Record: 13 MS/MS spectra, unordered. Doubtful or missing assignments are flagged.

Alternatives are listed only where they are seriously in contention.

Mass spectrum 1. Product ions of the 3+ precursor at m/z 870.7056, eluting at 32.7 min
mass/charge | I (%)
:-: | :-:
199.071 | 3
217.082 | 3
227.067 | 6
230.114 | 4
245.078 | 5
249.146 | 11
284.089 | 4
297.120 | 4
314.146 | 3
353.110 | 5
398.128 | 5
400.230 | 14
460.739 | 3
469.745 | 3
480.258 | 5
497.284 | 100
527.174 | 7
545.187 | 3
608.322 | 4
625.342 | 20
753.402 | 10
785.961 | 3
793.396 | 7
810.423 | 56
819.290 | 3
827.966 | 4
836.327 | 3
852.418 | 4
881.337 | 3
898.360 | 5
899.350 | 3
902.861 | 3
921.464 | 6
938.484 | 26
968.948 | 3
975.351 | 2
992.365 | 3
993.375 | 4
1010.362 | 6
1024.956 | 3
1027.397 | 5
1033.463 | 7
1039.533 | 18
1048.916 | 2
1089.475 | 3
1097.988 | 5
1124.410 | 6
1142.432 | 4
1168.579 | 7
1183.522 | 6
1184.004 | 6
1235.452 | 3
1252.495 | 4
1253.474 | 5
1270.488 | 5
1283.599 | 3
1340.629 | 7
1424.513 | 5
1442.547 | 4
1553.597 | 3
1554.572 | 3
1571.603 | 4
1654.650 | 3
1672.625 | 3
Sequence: EDGNEED(-18.01)KENQGDETQGQQPPQR
Match probability: 0.75
Competing matches: EDGNEEDKE(-18.01)NQGDETQGQQPPQR, probability 0.10
Localization is not certain.
Protein's organism: Homo sapiens
Fragment annotation, assuming the first:
a2	217.082
b2-H2O	227.067
int(TQ)	230.114
b2	245.078
y4^2	249.146
b3-H2O	284.089
int(QGQ)	314.146
b4-H2O	398.128
y3	400.230
y8^2	469.745
y4-NH3	480.258
y4	497.284
b5-H2O	527.174
b5	545.187
y5-NH3	608.322
y5	625.342
y6	753.402
y7-NH3	793.396
y7	810.423
b8-H2O	881.337
b8	899.350
y8-NH3	921.464
y8	938.484
y17^2	968.948
b18^2	993.375
b9-H2O	1010.362
y18-NH3^2	1024.956
y18^2	1033.463
y9	1039.533
b19-NH3^2	1048.916
y19-NH3^2	1089.475
y19^2	1097.988
b10-H2O	1124.410
b10	1142.432
y10	1168.579
y21^2	1183.522
b11-NH3	1253.474
b11	1270.488
y11	1283.599
y12	1340.629
b13-H2O	1424.513
b13	1442.547
b14-NH3	1554.572
b15	1672.625

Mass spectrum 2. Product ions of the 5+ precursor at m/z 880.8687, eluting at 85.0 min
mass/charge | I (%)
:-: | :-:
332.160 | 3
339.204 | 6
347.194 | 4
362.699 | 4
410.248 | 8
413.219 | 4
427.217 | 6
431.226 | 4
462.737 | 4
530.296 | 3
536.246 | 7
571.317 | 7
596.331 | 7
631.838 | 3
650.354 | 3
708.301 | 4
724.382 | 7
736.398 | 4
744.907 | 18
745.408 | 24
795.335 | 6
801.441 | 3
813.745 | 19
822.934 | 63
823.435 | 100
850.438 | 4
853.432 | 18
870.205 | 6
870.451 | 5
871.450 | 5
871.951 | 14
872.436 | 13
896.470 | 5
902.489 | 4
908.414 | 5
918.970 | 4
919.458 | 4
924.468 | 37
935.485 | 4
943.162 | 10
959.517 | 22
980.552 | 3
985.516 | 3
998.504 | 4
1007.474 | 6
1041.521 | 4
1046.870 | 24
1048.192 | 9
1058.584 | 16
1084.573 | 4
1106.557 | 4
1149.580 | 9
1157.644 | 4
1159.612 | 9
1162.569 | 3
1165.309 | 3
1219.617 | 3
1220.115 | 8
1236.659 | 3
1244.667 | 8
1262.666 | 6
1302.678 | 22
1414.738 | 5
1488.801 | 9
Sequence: RGPVWQEAPQLPVDPHRDTILNAIEQHPVVVISGDTGC(+71.04)GK
Match probability: 0.35
Fragment annotation:
int(PQL)	339.204
b6^2	362.699
b4	410.248
b7^2	427.217
b8^2	462.737
y5	536.246
b5	596.331
b11^2	631.838
int(PQLPVD)	650.354
y7	708.301
b6	724.382
y8	795.335
b7	853.432
y17-H2O^2	896.470
y9	908.414
b8	924.468
y26^3	943.162
y10	1007.474
y29^3	1046.870
y30^3	1084.573
y11	1106.557
b10	1149.580
y32^3	1159.612
b11-H2O	1244.667
b11	1262.666
y13	1302.678

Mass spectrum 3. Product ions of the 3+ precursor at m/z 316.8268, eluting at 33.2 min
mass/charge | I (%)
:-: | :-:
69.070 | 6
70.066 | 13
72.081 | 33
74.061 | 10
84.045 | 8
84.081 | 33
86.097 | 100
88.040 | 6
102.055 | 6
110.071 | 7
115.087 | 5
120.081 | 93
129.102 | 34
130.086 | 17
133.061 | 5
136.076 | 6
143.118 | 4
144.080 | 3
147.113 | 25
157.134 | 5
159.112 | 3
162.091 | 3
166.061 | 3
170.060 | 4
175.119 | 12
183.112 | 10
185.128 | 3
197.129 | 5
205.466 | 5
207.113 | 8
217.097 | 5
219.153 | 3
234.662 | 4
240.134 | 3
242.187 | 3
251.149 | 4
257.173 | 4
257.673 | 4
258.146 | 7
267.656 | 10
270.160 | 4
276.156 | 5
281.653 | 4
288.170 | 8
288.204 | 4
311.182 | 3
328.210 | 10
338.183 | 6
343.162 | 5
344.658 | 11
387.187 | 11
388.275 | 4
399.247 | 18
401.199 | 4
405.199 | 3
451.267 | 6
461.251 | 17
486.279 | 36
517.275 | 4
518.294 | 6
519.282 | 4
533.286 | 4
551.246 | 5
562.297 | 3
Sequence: FLHC(+71.04)TEK
Match probability: 0.75
Fragment annotation:
y1^2	74.061
imm(E-H2O)	84.045
imm(K-NH3)	84.081
imm(L/I)	86.097
imm(E)	102.055
imm(H)	110.071
imm(F)	120.081
y1-H2O	129.102
y1-NH3	130.086
y1	147.113
int(LH)	251.149
y2-H2O	258.146
y2	276.156
y5^2	344.658
y6^2	401.199
y4	551.246

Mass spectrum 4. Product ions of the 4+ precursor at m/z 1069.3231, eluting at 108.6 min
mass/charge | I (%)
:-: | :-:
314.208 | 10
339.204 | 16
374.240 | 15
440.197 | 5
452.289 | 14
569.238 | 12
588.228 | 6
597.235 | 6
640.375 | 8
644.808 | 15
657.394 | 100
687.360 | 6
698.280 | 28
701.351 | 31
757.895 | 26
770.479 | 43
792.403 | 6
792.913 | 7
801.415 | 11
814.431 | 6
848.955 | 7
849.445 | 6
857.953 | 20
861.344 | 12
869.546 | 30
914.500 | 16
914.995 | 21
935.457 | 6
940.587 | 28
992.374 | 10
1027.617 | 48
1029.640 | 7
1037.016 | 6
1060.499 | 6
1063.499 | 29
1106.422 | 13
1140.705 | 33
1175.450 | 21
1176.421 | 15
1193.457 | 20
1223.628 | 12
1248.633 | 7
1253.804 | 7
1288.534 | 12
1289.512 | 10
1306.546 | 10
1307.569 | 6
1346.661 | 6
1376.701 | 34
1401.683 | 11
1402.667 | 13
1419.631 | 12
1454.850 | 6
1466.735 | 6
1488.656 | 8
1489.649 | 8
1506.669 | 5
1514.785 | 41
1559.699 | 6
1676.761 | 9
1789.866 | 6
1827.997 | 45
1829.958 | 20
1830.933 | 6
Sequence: SLLPADC(+57.02)QIHLQPQLIPPNMEEYMNSLLSAVLPSVLNK as its M+1 isotope
Match probability: 0.85
Elemental formula: C190H310N48O57S3 | Monoisotopic mass: 4272.1997 Da | Intensity explained: 60% | Protein's organism: Homo sapiens
Fragment annotation:
b3	314.208
int(LQP)	339.204
y3	374.240
int(PPNM)	440.197
int(PQLI)	452.289
int(PPNME)	569.238
y6-NH3	640.375
y6	657.394
int(PPNMEE)	698.280
y7	770.479
b14-H2O^2	792.403
b14^2	801.415
b15-H2O^2	848.955
b15-NH3^2	849.445
b15^2	857.953
y8	869.546
b16^2	914.500
b16^2 13C	914.995
y9	940.587
y10	1027.617
y11	1140.705
y22^2	1223.628
b11	1248.633
y12	1253.804
b12	1376.701
b24-NH3^2	1401.683
y14	1454.850
b16	1827.997
y32-H2O^2	1829.958

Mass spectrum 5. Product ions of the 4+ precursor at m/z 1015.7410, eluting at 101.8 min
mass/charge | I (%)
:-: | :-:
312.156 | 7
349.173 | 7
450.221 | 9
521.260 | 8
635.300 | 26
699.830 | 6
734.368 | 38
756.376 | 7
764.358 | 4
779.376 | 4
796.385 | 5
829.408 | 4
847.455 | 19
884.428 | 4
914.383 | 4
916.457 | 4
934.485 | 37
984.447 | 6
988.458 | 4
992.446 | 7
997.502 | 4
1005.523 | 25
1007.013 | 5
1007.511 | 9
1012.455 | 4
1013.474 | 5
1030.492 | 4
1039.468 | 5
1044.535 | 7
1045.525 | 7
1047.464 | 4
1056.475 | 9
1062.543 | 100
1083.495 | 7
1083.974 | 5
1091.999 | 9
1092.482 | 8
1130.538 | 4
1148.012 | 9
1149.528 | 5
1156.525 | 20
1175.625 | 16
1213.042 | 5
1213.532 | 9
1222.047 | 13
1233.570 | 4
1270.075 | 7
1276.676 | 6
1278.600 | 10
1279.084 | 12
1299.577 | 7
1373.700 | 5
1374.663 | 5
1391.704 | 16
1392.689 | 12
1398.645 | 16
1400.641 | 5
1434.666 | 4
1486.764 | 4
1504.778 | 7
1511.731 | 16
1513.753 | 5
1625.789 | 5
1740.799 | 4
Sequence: TEGNAFSPLHC(+71.04)AVINDNEGAAEMLIDTLGASIVNATDSK
Match probability: 0.55
Fragment annotation:
y3	349.173
y4	450.221
y5	521.260
y6	635.300
b13^2	699.830
y7	734.368
b14^2	756.376
y8	847.455
y9	934.485
b18^2	992.446
y10	1005.523
b19-NH3^2	1012.455
y11-H2O	1044.535
y11-NH3	1045.525
b20-H2O^2	1047.464
b20^2	1056.475
y11	1062.543
b21-NH3^2	1083.495
b21^2	1091.999
b22-NH3^2	1148.012
b22^2	1156.525
y12	1175.625
b23-H2O^2	1213.042
b23-NH3^2	1213.532
b23^2	1222.047
b24-NH3^2	1270.075
y13	1276.676
b12	1299.577
y14-H2O	1373.700
y14-NH3	1374.663
y14	1391.704
b13	1398.645
b27-NH3^2	1434.666
y15-H2O	1486.764
y15	1504.778
b14	1511.731
b15	1625.789
b16	1740.799

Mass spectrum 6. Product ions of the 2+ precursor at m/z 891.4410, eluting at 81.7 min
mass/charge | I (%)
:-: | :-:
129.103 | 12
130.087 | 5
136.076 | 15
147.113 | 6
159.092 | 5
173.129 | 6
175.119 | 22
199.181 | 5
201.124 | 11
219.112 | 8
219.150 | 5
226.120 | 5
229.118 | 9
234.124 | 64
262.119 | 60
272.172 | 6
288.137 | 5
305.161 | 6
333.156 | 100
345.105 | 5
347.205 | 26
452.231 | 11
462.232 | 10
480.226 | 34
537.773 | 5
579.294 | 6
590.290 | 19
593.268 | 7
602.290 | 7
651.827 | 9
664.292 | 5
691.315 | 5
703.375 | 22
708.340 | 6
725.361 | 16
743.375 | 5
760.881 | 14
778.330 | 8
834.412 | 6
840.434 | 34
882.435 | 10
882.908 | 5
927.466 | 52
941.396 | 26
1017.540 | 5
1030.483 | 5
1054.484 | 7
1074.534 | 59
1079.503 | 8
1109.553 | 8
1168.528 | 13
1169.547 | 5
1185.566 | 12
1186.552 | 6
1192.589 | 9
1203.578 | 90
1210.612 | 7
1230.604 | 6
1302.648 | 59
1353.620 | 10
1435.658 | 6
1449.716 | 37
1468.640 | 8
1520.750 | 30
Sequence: (+57.02)-GFAFVEFSHLQDATR
Match probability: 0.80
Fragment annotation:
y1	175.119
int(VE-CO)	201.124
int(FA)	219.112
int(VE)	229.118
a2	234.124
b2	262.119
a3	305.161
b3	333.156
y3	347.205
a4	452.231
y4	462.232
b4	480.226
y9^2	537.773
b5	579.294
y5	590.290
y10^2	602.290
y11^2	651.827
y6	703.375
b6	708.340
y12^2	725.361
y13^2	760.881
y14^2	834.412
y7	840.434
precursor-H2O^2	882.435
y8	927.466
y9	1074.534
b9	1079.503
y10-H2O	1185.566
y10-NH3	1186.552
b10	1192.589
y10	1203.578
y11	1302.648
b12	1435.658
y12	1449.716
y13	1520.750

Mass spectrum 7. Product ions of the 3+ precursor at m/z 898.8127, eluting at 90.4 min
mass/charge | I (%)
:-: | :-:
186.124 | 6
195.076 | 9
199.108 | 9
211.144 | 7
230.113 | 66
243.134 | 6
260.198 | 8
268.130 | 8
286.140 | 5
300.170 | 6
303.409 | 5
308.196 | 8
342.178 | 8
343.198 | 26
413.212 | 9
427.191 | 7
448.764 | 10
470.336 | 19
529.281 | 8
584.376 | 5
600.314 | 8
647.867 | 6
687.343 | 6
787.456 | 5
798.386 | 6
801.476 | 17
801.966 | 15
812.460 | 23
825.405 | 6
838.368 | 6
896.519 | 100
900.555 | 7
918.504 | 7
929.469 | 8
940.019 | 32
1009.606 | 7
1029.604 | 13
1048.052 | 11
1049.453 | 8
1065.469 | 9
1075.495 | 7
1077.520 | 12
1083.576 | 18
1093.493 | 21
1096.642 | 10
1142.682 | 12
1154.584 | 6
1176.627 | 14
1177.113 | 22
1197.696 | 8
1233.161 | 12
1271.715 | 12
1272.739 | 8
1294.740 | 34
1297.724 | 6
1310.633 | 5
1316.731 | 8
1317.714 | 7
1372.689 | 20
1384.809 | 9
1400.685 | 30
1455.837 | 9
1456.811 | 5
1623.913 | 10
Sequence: TQLWASEPGTPPLPTSLPSQNPILK, carrying a sodium ion in place of a proton (+21.982 Da) at an undetermined site
Match probability: 0.90
Protein's organism: Homo sapiens
Fragment annotation:
int(TP)	199.108
int(PL)	211.144
b2	230.113
y2	260.198
int(PTS-H2O)	268.130
int(PTS)	286.140
int(LW)	300.170
int(PPL)	308.196
b3	343.198
int(PSQN)	427.191
y8^2	448.764
y4	470.336
b4	529.281
y5	584.376
b5	600.314
y12^2	647.867
b6	687.343
y15^2	801.476
b7	838.368
y8	896.519
y9	1009.606
y20^2	1048.052
b10-H2O	1075.495
y21^2	1083.576
b10	1093.493
y10	1096.642
y22^2	1176.627
y11	1197.696
y23^2	1233.161
y12	1294.740
a13	1372.689
b13	1400.685

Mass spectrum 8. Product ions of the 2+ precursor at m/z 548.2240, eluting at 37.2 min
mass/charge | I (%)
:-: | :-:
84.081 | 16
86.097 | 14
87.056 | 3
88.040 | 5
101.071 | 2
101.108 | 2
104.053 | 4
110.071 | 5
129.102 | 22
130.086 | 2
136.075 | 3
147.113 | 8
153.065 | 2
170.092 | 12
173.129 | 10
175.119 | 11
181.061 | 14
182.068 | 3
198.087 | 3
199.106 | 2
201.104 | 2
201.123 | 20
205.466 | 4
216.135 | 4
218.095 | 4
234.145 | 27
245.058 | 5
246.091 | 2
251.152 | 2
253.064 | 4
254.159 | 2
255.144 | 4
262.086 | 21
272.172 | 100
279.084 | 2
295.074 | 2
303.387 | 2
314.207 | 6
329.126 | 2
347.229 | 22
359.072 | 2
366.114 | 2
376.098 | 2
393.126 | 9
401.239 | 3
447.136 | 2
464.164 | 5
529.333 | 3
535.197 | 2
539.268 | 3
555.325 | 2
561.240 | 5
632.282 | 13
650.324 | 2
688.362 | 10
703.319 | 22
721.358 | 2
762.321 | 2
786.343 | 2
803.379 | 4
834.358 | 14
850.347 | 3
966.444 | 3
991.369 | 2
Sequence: no confident match

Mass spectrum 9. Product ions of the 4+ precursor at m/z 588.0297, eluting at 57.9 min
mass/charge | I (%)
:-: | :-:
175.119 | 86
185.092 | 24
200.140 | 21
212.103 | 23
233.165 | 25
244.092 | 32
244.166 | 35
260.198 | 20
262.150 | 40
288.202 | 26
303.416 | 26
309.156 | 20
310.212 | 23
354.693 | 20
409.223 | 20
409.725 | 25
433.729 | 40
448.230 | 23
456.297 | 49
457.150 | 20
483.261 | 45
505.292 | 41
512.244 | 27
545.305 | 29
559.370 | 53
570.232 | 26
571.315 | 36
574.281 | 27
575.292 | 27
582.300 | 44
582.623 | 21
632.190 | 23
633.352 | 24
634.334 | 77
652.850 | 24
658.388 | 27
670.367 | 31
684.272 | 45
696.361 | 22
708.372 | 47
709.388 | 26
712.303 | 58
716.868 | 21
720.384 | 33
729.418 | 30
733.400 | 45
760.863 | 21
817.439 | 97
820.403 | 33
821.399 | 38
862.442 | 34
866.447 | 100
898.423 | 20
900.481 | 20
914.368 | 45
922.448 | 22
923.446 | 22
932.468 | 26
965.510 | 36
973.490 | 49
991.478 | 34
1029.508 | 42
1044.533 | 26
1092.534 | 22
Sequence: (+57.02)-M(+15.99)HDLNTDQENLVGTHDAPIR
Match probability: 0.55
Competing matches: M(+15.99)H(+57.02)DLNTDQENLVGTHDAPIR, probability 0.15
Localization is not certain.
Fragment annotation, assuming the first:
y1	175.119
y2	288.202
y6^2	354.693
y8^2	433.729
y4	456.297
b3	457.150
y9^2	483.261
b4	570.232
y5	571.315
b5	684.272
y6	708.372
y13-NH3^2	716.868
y8	866.447
y9	965.510

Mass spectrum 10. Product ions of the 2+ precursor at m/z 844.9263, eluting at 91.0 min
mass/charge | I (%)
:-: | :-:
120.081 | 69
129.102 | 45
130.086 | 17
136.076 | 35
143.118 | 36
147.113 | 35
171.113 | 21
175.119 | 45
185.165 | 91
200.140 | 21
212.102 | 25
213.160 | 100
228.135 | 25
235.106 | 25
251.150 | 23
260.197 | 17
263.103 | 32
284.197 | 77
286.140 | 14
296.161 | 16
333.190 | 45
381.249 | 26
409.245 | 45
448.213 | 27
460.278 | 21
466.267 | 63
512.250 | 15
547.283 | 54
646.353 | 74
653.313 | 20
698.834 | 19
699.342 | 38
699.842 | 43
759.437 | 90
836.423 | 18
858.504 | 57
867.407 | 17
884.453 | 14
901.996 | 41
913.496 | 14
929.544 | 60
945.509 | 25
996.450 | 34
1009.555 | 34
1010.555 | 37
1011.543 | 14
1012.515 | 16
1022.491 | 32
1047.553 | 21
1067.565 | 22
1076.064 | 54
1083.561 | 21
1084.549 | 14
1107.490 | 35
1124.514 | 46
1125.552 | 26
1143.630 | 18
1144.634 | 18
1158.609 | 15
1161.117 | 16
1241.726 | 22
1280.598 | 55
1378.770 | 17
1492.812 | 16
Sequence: (-18.01)-EALLGVQEDVDEYVK
Match probability: 0.75
Fragment annotation:
y1-H2O	129.102
y1-NH3	130.086
imm(Y)	136.076
y1	147.113
b3	296.161
a4	381.249
b4	409.245
b5	466.267
y5	653.313
y7	867.407
y8	996.450
y9-NH3	1107.490
y9	1124.514
b12	1280.598

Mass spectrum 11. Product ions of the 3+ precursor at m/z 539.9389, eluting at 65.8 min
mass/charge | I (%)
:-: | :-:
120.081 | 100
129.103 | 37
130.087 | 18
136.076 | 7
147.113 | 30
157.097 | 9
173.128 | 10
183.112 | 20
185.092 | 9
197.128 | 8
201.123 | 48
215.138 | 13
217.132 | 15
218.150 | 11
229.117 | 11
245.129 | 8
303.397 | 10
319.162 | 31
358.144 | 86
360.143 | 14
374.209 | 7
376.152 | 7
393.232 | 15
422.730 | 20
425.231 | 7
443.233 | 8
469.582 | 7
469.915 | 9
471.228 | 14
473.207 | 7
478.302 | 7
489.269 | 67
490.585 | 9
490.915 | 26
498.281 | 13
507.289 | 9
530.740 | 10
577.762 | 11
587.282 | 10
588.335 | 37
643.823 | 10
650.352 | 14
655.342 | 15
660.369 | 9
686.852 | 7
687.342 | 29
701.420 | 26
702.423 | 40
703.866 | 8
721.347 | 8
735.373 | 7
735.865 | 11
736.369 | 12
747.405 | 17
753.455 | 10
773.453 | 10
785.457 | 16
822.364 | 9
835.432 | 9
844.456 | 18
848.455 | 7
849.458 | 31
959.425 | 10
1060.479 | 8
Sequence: FPSLLTHN(+0.98)ENM(+15.99)VAK
Match probability: 0.50
Competing matches: FPSLLTHNEN(+0.98)M(+15.99)VAK, probability 0.45
Localization is not certain.
Protein's organism: Homo sapiens
Fragment annotation, assuming the first:
imm(F)	120.081
y1-H2O	129.103
y1-NH3	130.087
y1	147.113
y2-NH3	201.123
a2	217.132
y2	218.150
b2	245.129
y13^3	490.915
y9^2	530.740
y10^2	587.282
y11^2	643.823
y12-CH4SO^2	655.342
y12^2	687.342
y13-CH4SO^2	703.866
y13^2	735.865
y13^2 13C	736.369
y7	822.364
y8	959.425
y9	1060.479

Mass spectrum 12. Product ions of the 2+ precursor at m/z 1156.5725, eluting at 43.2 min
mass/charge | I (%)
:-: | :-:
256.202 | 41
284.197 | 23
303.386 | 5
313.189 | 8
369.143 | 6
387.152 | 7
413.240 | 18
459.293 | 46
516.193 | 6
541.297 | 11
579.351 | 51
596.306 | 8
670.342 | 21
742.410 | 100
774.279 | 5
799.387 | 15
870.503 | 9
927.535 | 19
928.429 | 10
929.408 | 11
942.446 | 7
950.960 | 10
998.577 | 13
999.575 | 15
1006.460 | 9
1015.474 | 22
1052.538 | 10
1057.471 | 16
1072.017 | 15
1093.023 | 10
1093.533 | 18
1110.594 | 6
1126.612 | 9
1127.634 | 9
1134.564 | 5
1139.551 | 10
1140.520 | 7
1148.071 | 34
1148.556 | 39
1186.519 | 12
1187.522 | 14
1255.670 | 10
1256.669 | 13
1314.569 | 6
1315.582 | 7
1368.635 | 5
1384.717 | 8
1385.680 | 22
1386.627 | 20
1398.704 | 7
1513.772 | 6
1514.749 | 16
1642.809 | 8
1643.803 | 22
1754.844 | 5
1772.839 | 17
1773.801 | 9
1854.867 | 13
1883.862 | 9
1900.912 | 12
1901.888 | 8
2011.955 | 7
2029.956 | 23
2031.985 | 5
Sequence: (+57.02)-ILEQEEEEEQAGKPGEPSKK
Match probability: 0.75
Fragment annotation:
a2	256.202
b2	284.197
int(PSK)	313.189
int(EQE-H2O)	369.143
int(EQE)	387.152
b3	413.240
y4	459.293
int(EQEE)	516.193
b4	541.297
int(PGEPSK)	596.306
b5	670.342
y7	742.410
b6	799.387
y8	870.503
y9	927.535
b7	928.429
y10	998.577
y10 13C	999.575
y18-NH3^2	1006.460
b8	1057.471
y11	1126.612
precursor-NH3^2	1148.071
b9	1186.519
b9 13C	1187.522
y12	1255.670
y12 13C	1256.669
b10	1314.569
b10 13C	1315.582
y13	1384.717
y14	1513.772
y15	1642.809

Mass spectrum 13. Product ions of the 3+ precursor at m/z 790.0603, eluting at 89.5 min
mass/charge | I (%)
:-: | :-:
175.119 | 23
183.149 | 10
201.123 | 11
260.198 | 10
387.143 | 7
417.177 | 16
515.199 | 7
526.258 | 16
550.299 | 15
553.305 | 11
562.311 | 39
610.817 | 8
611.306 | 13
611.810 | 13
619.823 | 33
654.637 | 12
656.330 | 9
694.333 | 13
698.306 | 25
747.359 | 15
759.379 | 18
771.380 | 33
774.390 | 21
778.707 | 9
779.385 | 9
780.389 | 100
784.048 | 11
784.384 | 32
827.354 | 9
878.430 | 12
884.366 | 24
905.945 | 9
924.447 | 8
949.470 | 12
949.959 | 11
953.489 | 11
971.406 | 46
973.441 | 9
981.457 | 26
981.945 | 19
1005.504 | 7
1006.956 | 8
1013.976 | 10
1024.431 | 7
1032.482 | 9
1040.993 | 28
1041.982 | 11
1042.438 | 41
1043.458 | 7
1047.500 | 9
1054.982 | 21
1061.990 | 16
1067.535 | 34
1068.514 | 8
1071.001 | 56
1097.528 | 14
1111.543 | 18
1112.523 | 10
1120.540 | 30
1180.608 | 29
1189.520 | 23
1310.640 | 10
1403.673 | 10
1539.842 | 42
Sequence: KVNESSLNWPQLENIGNFIK with a calcium ion in place of two protons (+37.947 Da) (unlocalised)
Match probability: 0.65
Fragment annotation:
y2	260.198
y19^3	747.359
precursor-H2O^3	784.048
precursor-NH3^3	784.384
y15^2	905.945
b16^2	924.447
y16^2	949.470
b17^2	981.457
y17^2	1013.976
b18^2	1054.982
y18-H2O^2	1061.990
y9-H2O	1067.535
y9-NH3	1068.514
y18^2	1071.001
b19^2	1111.543
y19^2	1120.540
y11	1310.640

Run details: Sample origin: Homo sapiens. Conditions of this sample: material: cells; extract: anti-Flag immunoprecipitation. The sample was digested using trypsin. Mass spectrometer Q Exactive HF, fragmentation HCD.